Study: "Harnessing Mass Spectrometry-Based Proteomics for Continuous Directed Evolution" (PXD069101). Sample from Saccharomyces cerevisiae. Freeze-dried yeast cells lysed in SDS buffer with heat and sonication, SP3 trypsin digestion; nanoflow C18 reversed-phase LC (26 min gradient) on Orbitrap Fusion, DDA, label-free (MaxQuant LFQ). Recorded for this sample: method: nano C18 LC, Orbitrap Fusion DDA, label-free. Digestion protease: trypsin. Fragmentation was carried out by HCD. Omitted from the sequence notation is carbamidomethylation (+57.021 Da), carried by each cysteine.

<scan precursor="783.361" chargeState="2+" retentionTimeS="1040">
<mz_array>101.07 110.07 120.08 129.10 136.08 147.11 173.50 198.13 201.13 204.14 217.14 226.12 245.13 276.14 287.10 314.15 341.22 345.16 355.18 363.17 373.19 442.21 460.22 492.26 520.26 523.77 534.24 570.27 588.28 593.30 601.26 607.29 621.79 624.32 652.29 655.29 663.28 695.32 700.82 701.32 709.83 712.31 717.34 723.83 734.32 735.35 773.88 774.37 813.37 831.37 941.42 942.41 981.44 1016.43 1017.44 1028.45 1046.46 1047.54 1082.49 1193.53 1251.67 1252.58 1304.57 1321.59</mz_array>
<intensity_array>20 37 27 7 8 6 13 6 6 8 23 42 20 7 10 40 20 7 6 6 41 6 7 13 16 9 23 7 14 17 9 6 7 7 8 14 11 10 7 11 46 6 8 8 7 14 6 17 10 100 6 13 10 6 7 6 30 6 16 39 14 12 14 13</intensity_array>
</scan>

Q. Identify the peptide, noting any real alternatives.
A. {"FPQFSQPAEGYHGT": "near certain, 99%"}

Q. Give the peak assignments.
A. 101.07 = immonium Q, 110.07 = immonium H, 120.08 = immonium F, 136.08 = immonium Y, 198.13 = internal PQ-CO, 217.14 = a2, 226.12 = internal PQ, 245.13 = b2, 276.14 = internal QF, 314.15 = y3, 345.16 = internal QFS-H2O, 355.18 = b3-H2O, 363.17 = internal QFS, 373.19 = b3, 460.22 = internal PQFS, 492.26 = a4, 520.26 = b4, 534.24 = y5, 588.28 = internal PQFSQ, 607.29 = b5, 652.29 = y12-H2O(2+), 655.29 = internal PAEGYH, 663.28 = y6, 695.32 = b12(2+), 700.82 = y13-H2O(2+), 701.32 = y13-NH3(2+), 709.83 = y13(2+), 717.34 = b6-H2O, 723.83 = b13(2+), 734.32 = y7, 735.35 = b6, 813.37 = y8-H2O, 831.37 = y8, 941.42 = y9-H2O, 942.41 = y9-NH3, 1028.45 = y10-H2O, 1046.46 = y10, 1193.53 = y11, 1252.58 = b11, 1304.57 = y12-NH3, 1321.59 = y12

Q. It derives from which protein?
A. Homocysteine/cysteine synthase (MET17, P06106), residues 237 to 250.

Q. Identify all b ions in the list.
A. b2, b3, b4, b5, b6, b11, b12 and b13.

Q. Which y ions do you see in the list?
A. y3, y5, y6, y7, y8, y10, y11, y12 and y13.

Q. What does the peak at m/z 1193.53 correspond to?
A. m/z 1193.53: y11, the last 11 residues (FSQPAEGYHGT), charge 1+.